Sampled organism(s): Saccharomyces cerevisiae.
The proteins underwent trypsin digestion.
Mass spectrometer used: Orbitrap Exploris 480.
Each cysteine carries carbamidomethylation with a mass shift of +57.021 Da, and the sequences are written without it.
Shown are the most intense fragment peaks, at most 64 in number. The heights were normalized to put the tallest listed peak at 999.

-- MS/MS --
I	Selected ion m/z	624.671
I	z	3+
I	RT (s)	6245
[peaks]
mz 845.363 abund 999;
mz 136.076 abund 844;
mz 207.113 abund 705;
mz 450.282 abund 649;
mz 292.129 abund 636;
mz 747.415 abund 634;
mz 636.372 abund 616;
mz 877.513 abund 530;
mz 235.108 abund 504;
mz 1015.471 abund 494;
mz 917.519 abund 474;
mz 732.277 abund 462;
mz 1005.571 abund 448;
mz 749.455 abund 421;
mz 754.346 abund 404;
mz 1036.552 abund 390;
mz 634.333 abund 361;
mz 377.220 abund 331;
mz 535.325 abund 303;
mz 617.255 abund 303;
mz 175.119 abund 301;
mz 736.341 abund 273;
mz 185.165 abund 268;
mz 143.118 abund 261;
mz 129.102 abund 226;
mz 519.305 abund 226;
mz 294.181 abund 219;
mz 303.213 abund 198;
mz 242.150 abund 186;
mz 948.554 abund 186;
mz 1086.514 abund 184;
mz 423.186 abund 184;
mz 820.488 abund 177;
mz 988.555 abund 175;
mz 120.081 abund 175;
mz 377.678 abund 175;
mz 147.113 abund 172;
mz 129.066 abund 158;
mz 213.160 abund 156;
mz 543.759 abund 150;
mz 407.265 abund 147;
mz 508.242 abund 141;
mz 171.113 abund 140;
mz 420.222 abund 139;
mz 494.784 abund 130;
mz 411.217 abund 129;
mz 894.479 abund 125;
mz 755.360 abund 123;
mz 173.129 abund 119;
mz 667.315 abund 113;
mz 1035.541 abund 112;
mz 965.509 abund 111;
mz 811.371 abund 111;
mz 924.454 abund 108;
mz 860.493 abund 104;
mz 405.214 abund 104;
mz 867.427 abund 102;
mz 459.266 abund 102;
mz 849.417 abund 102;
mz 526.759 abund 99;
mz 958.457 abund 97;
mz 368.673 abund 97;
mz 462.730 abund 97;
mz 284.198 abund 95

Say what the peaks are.
147.113 y1
294.181 y2
407.265 y3
535.325 y5
636.372 y6
749.455 y7
820.488 y8
877.513 y9
948.554 y10
1005.571 y11
667.315 b7
754.346 b8
377.678 b8++
867.427 b9
924.454 b10
462.730 b10++
526.759 b12++
129.102 y1-H2O
860.493 y9-NH3
736.341 b8-H2O
368.673 b8-H2O++
849.417 b9-H2O
242.150 int(IGA)
120.081 Imm-F

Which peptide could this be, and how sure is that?
GKHDTAGSIGAGALTGALFK (0.99)

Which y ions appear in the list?
y1, y2, y3, y5, y6, y7, y8, y9, y10 and y11.

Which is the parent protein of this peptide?
Mitochondrial import inner membrane translocase subunit TIM23 (TIM23, P32897), residues 171 to 190.

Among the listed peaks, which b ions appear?
b7, b8, b9, b10 and b12.

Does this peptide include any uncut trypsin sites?
Yes, 1; the enzyme did not cut after K2.